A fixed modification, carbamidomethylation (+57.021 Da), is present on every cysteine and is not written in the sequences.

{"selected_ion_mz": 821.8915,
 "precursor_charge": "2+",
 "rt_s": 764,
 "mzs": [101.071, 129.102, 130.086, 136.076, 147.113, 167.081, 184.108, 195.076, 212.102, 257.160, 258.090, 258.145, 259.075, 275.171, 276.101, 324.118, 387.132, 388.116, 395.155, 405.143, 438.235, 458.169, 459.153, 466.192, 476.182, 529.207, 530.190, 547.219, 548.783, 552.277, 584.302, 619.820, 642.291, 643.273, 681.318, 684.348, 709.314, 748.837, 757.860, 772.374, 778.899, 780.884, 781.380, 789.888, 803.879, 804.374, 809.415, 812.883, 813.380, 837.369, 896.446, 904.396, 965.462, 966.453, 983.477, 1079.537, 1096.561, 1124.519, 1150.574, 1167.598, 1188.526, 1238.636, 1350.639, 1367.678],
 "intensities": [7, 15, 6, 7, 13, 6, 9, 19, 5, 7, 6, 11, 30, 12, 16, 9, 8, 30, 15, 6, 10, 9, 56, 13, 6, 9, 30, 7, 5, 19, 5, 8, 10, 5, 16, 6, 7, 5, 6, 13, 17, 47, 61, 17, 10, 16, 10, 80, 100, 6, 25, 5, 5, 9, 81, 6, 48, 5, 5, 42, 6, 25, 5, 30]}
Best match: QM[+15.9949]EAALSSKENYQK, 0.99
PTMs: oxidation on M2
Molecular formula: C68H111N19O26S
Monoisotopic mass: 1641.7668 Da
Explained intensity: 77%
Bond coverage: 13 of 13
From protein: Mitochondrial peptide methionine sulfoxide reductase (MSRA, Q9UJ68)
Position in protein: 168-181
Organism: Homo sapiens
Neutral mass: 1641.768 Da
Stretches of unproven order: none
Fragment assignments: 101.071 = a1, 129.102 = y1-H2O, 130.086 = y1-NH3, 136.076 = immonium Y, 147.113 = y1, 212.102 = b2-CH4SO, 257.160 = y2-H2O, 258.090 = b2-H2O, 258.145 = y2-NH3, 259.075 = b2-NH3, 275.171 = y2, 276.101 = b2, 387.132 = b3-H2O, 388.116 = b3-NH3, 405.143 = b3, 438.235 = y3, 458.169 = b4-H2O, 459.153 = b4-NH3, 476.182 = b4, 529.207 = b5-H2O, 530.190 = b5-NH3, 547.219 = b5, 548.783 = y9²⁺, 552.277 = y4, 584.302 = y10²⁺, 619.820 = y11²⁺, 642.291 = b6-H2O, 643.273 = b6-NH3, 681.318 = y5, 684.348 = y12²⁺, 748.837 = b13²⁺, 757.860 = y13²⁺, 789.888 = prec-CH4SO²⁺, 809.415 = y6, 812.883 = prec-H2O²⁺, 813.380 = prec-NH3²⁺, 896.446 = y7, 965.462 = y8-H2O, 966.453 = y8-NH3, 983.477 = y8, 1079.537 = y9-NH3, 1096.561 = y9, 1150.574 = y10-NH3, 1167.598 = y10, 1188.526 = b11-NH3, 1238.636 = y11, 1367.678 = y12

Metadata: The analysed material came from Homo sapiens. Deep label-free proteomics of cardiac biopsies taken during mitral valve surgery from patients with mitral valve regurgitation and dilated left atrium but no atrial fibrillation, comparing right atrium, left atrium and left ventricle. These runs cover only right atrial biopsies from three individuals, each pre-fractionated into 12 high-pH fractions. Recorded for this sample: material: right atrium biopsy; clinical group: mitral valve regurgitation; fraction: 10. Proteins were proteolysed with trypsin. MS2 spectra: HCD, acquired on Q Exactive.